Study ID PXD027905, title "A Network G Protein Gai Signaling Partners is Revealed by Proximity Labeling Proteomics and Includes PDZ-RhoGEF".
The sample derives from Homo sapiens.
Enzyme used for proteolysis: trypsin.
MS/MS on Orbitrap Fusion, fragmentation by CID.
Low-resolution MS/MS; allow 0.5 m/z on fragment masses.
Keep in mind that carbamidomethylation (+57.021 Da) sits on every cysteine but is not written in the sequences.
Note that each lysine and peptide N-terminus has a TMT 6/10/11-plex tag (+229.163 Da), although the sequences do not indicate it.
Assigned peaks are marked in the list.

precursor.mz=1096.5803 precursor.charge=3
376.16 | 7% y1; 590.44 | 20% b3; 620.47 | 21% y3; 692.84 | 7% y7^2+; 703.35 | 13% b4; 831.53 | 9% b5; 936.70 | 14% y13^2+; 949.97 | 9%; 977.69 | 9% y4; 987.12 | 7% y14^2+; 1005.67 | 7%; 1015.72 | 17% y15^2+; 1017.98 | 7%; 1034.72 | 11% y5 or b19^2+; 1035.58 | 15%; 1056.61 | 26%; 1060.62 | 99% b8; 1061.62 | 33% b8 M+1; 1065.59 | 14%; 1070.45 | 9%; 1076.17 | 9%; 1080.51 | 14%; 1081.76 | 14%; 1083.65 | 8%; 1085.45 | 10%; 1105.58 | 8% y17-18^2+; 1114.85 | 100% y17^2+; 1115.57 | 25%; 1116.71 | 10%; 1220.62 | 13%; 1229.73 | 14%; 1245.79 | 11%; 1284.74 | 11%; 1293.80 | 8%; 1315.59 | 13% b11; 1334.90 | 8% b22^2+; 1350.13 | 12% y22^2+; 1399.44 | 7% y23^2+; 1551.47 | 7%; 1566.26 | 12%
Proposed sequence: NFVIQGGDPTGTGTGGESYWGKPFK (confidence 0.99)
Mods: only the fixed ones
Formula: C142[13C]12H230N33[15N]3O43
Protein: RING-type E3 ubiquitin-protein ligase PPIL2 (PPIL2, Q13356)
Protein positions: 327-351
Taxon: Homo sapiens
Observed mass: 3286.719 Da
Order not fixed by the main ion series: N1-F2, G6-D8, P9-T10, G13-S18, Y19-G21, P23-F24